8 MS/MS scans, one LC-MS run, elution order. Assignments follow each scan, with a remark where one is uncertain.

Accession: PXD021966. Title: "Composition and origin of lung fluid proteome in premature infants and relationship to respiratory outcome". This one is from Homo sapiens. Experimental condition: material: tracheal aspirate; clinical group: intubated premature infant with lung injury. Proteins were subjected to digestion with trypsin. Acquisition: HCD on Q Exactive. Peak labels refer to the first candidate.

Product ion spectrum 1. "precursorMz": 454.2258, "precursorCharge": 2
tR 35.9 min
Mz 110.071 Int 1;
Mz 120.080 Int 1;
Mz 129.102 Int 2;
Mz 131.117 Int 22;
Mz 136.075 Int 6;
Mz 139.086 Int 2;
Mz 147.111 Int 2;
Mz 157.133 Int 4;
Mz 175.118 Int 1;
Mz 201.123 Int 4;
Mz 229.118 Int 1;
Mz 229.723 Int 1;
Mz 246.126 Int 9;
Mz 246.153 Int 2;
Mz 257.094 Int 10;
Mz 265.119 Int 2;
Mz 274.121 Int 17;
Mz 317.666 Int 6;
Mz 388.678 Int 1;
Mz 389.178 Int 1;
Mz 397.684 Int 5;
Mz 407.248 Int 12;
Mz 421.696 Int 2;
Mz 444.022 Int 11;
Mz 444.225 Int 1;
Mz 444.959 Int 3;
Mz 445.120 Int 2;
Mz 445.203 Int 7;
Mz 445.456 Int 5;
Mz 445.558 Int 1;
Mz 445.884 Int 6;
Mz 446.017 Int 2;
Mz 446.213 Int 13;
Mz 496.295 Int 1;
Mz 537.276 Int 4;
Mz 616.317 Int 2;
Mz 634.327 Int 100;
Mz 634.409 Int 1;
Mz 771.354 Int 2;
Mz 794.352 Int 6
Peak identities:
  175.118 y_1
  537.276 y_4
  634.327 y_5
  317.666 y_5^2+
  794.352 y_6
  397.684 y_6^2+
  274.121 b_2
  616.317 y_5-H2O
  388.678 y_6-H2O^2+
  246.126 a_2
  120.080 F immonium
Ranking: {"IC[+57.0215]PSFQR": 0.95}
Molecular formula: C39H62N12O11S

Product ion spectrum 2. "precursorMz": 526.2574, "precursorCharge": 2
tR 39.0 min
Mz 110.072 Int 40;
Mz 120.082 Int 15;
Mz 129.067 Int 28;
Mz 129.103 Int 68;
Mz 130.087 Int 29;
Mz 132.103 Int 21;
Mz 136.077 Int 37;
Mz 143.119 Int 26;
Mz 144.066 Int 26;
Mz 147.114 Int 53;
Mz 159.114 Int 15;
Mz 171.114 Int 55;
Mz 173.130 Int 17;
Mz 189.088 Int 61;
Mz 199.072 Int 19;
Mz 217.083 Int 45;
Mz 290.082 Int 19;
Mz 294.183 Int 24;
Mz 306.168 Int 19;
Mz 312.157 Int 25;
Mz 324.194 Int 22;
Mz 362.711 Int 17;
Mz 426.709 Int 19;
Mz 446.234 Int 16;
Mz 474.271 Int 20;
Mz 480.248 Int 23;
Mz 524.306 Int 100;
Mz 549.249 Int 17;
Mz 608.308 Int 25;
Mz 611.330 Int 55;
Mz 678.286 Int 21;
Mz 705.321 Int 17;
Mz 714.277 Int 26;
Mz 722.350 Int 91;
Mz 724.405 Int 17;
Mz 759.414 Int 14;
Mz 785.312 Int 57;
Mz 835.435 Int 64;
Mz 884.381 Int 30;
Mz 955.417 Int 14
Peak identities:
  147.114 y_1
  294.183 y_2
  480.248 y_4
  608.308 y_5
  722.350 y_6
  835.435 y_7
  217.083 b_2
  129.103 y_1-H2O
  130.087 y_1-NH3
  705.321 y_6-NH3
  199.072 b_2-H2O
  312.157 b_3-H2O
  189.088 a_2
  120.082 F immonium
Ranking: {"DTLNQGEFK": 0.99}
Molecular formula: C45H70N12O17

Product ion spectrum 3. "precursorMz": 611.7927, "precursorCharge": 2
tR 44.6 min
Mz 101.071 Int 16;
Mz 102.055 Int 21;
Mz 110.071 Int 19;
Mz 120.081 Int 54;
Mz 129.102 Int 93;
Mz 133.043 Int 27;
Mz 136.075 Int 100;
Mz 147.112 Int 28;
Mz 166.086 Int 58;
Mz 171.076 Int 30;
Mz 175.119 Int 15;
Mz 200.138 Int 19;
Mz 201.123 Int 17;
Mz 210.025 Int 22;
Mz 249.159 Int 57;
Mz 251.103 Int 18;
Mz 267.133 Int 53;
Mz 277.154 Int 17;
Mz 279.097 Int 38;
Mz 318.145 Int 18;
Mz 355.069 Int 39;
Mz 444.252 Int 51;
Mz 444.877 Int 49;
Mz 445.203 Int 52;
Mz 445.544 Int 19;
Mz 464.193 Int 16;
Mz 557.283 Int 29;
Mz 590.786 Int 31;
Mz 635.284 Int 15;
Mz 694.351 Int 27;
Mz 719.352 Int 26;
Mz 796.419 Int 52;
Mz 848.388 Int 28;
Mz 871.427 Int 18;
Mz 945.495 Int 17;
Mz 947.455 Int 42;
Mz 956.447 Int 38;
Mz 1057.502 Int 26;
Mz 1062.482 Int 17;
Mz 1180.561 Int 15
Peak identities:
  166.086 y_1
  267.133 y_2
  796.419 b_7
  956.447 b_8
  1057.502 b_9
  101.071 Q immonium
  102.055 E immonium
  120.081 F immonium
  133.043 C(cam) immonium
Ranking: {"KPLQEAEC[+57.0215]TF": 0.70, "something else": 0.30}

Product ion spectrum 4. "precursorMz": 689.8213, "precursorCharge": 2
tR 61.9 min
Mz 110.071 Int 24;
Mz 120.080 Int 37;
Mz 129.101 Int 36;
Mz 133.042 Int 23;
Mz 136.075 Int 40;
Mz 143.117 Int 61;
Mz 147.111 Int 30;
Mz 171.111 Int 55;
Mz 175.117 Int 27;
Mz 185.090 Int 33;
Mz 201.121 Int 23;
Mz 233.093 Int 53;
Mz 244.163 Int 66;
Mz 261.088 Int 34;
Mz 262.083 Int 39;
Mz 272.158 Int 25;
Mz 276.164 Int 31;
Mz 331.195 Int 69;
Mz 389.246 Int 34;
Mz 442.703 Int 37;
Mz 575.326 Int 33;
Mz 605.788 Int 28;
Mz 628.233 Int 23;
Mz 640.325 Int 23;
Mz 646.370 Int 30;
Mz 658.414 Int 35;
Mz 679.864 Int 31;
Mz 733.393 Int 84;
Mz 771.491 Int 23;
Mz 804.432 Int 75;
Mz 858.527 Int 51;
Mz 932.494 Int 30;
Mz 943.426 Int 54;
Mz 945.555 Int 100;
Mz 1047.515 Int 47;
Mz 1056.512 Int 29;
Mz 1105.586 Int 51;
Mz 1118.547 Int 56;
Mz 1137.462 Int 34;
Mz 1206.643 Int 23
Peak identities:
  175.117 y_1
  276.164 y_2
  389.246 y_3
  575.326 y_4
  646.370 y_5
  733.393 y_6
  804.432 y_7
  932.494 y_8
  1047.515 y_9
  1118.547 y_10
  261.088 b_2
  628.233 b_6-H2O
  233.093 a_2
Ranking: {"EMADQASAWLTR": 0.99}
Molecular formula: C58H91N17O20S

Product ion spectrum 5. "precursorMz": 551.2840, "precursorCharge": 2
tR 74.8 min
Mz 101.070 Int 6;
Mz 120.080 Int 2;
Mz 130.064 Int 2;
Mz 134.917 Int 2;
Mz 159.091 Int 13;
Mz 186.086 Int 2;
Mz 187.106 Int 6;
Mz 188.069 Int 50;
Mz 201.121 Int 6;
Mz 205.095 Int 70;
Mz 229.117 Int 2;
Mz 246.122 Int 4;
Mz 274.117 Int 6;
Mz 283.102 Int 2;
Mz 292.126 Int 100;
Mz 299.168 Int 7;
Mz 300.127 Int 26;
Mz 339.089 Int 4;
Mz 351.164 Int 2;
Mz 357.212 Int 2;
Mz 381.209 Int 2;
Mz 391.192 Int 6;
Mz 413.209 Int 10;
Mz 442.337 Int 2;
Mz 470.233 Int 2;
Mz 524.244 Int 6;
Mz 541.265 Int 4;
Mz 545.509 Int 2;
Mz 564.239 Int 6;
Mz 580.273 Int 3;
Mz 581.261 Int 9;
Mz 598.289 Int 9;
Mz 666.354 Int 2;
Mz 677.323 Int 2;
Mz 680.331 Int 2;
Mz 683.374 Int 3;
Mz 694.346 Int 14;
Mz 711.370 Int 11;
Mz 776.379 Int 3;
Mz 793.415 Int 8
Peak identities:
  186.086 b_2
  300.127 b_3
  413.209 b_4
  541.265 b_5
  598.289 b_6
  711.370 b_7
  283.102 b_3-NH3
  524.244 b_5-NH3
  580.273 b_6-H2O
  581.261 b_6-NH3
  694.346 b_7-NH3
  683.374 a_7
  299.168 int LQG
  101.070 Q immonium
Ranking: {"GQNLQGIEDK": 0.90}
Molecular formula: C45H76N14O18

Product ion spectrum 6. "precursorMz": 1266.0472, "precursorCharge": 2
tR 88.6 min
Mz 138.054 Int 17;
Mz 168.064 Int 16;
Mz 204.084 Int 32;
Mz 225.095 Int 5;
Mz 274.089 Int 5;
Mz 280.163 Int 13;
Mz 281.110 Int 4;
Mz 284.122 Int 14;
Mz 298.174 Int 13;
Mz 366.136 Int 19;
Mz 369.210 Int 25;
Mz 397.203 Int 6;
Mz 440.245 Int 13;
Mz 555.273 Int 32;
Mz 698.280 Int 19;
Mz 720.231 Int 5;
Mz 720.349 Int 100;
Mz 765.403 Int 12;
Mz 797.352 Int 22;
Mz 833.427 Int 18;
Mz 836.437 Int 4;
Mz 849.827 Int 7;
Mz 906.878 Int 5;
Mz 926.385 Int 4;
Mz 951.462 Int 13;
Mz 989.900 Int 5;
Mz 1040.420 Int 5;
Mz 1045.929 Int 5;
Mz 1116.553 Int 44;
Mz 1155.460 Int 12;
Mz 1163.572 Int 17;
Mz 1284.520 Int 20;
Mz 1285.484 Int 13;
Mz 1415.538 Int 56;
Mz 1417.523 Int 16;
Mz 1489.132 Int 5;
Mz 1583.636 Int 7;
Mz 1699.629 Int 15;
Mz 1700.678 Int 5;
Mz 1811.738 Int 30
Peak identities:
  281.110 y_2
  720.349 y_7
  833.427 y_8
  1116.553 y_11
  225.095 b_2
  698.280 b_6
  797.352 b_7
  926.385 b_8
  1155.460 b_10
  1415.538 b_12
  1583.636 b_14
  849.827 b_15^2+
  1811.738 b_16
  989.900 b_18-NH3^2+
  280.163 int LPS-H2O
  284.122 int PAD
  298.174 int LPS
  369.210 int PSLA
  397.203 int PADL
  440.245 int PSLAA
  555.273 int PSLAAD
Ranking: {"SHC[+57.0215]IAEVENDEMPADLPSLAADF": 0.90}
Molecular formula: C107H163N27O40S2

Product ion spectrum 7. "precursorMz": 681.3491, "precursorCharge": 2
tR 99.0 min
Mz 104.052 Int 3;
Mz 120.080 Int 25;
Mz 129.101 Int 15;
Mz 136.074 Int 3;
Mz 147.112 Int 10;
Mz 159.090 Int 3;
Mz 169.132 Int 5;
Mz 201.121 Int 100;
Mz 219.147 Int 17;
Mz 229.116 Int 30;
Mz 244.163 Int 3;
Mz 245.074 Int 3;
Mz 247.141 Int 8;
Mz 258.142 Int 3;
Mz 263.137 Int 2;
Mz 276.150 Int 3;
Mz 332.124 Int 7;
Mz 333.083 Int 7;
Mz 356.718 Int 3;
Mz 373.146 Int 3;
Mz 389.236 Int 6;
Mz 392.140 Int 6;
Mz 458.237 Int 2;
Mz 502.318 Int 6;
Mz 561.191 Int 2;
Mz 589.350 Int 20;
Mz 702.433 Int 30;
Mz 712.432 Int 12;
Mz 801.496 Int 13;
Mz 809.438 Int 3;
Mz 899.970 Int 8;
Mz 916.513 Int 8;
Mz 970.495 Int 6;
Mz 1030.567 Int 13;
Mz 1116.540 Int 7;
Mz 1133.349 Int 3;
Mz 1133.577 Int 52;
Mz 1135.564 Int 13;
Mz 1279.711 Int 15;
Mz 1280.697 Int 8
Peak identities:
  147.112 y_1
  276.150 y_2
  389.236 y_3
  502.318 y_4
  589.350 y_5
  702.433 y_6
  801.496 y_7
  1030.567 y_9
  1133.577 y_10
  229.116 b_2
  332.124 b_3
  561.191 b_5
  129.101 y_1-H2O
  258.142 y_2-H2O
  1116.540 y_10-NH3
  201.121 a_2
  333.083 int CND
Ranking: {"DICNDVLSLLEK": 0.99}
Molecular formula: C58H100N14O21S

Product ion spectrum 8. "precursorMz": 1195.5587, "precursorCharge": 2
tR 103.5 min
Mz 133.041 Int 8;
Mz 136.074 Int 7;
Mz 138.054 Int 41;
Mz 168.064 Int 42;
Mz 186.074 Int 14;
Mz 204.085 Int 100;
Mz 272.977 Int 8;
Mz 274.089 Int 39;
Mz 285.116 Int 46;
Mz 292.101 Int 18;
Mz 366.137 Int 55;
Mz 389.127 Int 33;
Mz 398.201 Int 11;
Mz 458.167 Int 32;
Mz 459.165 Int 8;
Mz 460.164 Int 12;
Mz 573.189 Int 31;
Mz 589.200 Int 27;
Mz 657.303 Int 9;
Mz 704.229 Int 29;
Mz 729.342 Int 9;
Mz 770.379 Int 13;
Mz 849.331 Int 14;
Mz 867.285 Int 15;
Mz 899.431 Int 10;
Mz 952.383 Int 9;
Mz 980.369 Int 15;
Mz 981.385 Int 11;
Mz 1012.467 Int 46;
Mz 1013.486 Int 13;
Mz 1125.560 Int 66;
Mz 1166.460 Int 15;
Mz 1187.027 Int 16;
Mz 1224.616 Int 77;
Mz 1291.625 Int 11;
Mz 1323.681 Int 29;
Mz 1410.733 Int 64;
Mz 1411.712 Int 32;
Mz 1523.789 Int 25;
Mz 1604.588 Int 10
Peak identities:
  285.116 y_2
  398.201 y_3
  657.303 y_5
  770.379 y_6
  1012.467 y_8
  1125.560 y_9
  1224.616 y_10
  1323.681 y_11
  1410.733 y_12
  1523.789 y_13
  389.127 b_3
  460.164 b_4
  589.200 b_5
  704.229 b_6
  867.285 b_7
  980.369 b_8
  1166.460 b_10
  952.383 a_8
  1187.027 parent-NH3^2+
  458.167 int PC[+57.0215]AE
  573.189 int PC[+57.0215]AED
  133.041 C(cam) immonium
  136.074 Y immonium
Ranking: {"MPC[+57.0215]AEDYLSVVLNQLC[+57.0215]VLHE": 0.99}
Molecular formula: C103H164N26O33S3